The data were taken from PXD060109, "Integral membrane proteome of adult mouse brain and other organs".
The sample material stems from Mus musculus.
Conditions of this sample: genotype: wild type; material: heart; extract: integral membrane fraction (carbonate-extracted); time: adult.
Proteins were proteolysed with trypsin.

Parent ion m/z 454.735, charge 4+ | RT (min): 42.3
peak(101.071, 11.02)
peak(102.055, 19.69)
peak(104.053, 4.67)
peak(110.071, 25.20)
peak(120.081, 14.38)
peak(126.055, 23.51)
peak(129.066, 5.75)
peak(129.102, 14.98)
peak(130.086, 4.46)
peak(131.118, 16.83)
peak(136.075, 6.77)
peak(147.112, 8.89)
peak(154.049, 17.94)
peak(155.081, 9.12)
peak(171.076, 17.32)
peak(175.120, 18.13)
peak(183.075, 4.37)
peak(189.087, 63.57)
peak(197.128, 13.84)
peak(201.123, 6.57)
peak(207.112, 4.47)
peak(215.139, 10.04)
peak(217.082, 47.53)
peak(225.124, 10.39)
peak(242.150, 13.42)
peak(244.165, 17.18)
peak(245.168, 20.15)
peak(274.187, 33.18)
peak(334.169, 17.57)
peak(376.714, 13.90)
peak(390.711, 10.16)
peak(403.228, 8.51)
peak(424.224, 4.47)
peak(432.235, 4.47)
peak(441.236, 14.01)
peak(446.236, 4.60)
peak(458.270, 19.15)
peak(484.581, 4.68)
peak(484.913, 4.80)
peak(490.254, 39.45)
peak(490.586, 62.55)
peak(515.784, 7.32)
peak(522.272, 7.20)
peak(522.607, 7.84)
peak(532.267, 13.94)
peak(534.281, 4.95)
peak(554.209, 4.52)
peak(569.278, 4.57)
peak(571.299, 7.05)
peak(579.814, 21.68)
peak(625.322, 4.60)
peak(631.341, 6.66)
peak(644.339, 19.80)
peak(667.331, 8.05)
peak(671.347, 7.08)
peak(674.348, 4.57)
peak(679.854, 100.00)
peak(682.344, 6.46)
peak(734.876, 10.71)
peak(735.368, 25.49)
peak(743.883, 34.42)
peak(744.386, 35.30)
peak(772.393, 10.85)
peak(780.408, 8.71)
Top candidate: SEIQAEQDRKVEEVR (confidence 0.99)
Chemical formula: C74H126N24O29
Theoretical neutral mass: 1814.9123 Da
Share of listed intensity explained: 51%
Bonds covered: 12 of 14
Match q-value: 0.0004
Protein: MICOS complex subunit Mic60 (Immt, Q8CAQ8)
Position in protein: 457-471
Order not shown by the fragments: S1-E2, R9-K10
Marked peaks: 679.854 [y11(2+)] | 189.087 [a2] | 217.082 [b2] | 744.386 [y12(2+) 13C] | 743.883 [y12(2+)] | 274.187 [y2] | 735.368 [y12-NH3(2+)] | 579.814 [y9(2+)] | 644.339 [y10(2+)] | 102.055 [immonium E] | 458.270 [y7(2+)] | 175.120 [y1] | 532.267 [y4] | 242.150 [int. IQ] | 101.071 [immonium Q] | 734.876 [y12-H2O(2+)] | 403.228 [y3] | 515.784 [y8(2+)] | 671.347 [y11-NH3(2+)] | 571.299 [y9-NH3(2+)] | 631.341 [y5]